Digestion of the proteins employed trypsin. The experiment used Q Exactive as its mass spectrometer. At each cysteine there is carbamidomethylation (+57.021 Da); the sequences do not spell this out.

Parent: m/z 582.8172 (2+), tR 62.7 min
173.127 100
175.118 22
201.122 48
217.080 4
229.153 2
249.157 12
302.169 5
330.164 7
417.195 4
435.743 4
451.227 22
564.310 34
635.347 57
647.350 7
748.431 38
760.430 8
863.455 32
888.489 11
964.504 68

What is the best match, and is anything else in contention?
* SLTDLAIFER (near certain)

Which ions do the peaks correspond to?
173.13 -> a2, 175.12 -> y1, 201.12 -> b2, 217.08 -> int. TD, 302.17 -> b3, 330.16 -> int. LTD, 417.20 -> b4, 451.23 -> y3, 564.31 -> y4, 635.35 -> y5, 748.43 -> y6, 863.46 -> y7, 964.50 -> y8

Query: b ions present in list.
b2, b3 and b4.

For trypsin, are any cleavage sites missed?
None present.

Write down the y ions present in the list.
y1, y3, y4, y5, y6, y7 and y8.